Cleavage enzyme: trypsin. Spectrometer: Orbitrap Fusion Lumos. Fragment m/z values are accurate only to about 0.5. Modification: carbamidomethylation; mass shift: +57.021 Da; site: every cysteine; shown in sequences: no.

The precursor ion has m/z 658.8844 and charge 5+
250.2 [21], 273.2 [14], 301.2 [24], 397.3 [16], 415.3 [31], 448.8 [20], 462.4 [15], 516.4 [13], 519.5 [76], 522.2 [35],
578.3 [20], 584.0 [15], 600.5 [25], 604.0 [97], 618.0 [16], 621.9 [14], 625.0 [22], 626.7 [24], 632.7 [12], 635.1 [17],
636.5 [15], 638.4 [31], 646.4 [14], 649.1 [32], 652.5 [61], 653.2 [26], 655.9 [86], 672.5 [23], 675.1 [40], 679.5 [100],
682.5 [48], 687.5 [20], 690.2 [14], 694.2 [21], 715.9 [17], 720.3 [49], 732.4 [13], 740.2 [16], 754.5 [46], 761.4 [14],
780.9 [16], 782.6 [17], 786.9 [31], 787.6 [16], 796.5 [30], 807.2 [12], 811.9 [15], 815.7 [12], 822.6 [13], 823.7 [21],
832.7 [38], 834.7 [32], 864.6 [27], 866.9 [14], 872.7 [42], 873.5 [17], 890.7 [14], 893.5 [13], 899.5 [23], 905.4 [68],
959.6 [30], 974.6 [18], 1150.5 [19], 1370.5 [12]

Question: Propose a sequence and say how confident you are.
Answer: {"NYHYPDGYGRPYEDGYHGSEHNYGSLSR": "high"}

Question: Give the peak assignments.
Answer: a2 at 250.2; b3-H2O at 397.3; b3 at 415.3; y4 at 462.4; y5 at 519.5; y14³⁺ at 522.2; b4 at 578.3; y12²⁺ at 672.5; y6 at 682.5; y20³⁺ at 761.4; y14²⁺ at 782.6; b20³⁺ at 786.9; y7 at 796.5; b13²⁺ at 807.2; y21³⁺ at 815.7; b21³⁺ at 832.7; y22³⁺ at 834.7; b14²⁺ at 864.6; y24³⁺ at 905.4; y25³⁺ at 959.6; b16²⁺ at 974.6

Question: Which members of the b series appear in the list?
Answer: b3, b4, b13, b14, b16, b20 and b21.

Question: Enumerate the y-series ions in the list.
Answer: y4, y5, y6, y7, y12, y14, y20, y21, y22, y24 and y25.